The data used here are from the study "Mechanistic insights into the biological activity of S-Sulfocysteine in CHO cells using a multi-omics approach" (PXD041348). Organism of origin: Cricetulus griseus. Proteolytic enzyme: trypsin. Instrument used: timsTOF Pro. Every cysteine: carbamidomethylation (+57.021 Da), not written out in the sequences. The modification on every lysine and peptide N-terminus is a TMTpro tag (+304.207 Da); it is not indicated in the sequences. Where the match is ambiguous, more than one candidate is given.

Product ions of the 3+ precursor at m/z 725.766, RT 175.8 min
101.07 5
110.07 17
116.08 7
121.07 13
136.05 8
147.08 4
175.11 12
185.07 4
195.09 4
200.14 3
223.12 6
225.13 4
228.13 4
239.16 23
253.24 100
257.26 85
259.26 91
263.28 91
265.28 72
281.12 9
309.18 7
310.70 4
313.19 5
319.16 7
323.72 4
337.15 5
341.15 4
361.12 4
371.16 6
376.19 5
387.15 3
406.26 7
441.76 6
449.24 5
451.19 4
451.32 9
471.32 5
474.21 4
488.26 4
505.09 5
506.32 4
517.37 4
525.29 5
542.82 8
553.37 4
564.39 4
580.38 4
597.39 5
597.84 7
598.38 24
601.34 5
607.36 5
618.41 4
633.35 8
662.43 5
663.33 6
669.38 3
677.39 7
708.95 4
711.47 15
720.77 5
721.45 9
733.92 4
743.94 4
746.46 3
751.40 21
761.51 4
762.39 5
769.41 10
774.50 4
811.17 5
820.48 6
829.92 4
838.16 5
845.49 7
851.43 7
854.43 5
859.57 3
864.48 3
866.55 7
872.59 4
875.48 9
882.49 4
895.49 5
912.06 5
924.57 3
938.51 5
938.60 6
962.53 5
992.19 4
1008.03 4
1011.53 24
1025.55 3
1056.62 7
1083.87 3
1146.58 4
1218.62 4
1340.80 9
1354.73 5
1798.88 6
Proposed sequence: EFSTLELLNILFK, 90%
Modifications: only the fixed ones | Theoretical neutral mass: 2174.2848 Da | Intensity explained: 12% | Neutral mass: 2174.276 Da | Stretches of unproven order: E1-T4, N9-I10
Ion assignments:
- a1+, 406.26
- y1+, 451.32
- y2-H2O+, 580.38
- y2+, 598.38
- y3+, 711.47
- b4-H2O+, 751.40
- b4+, 769.41
- b5-H2O+, 864.48
- b5+, 882.49
- y5+, 938.60
- b6+, 1011.53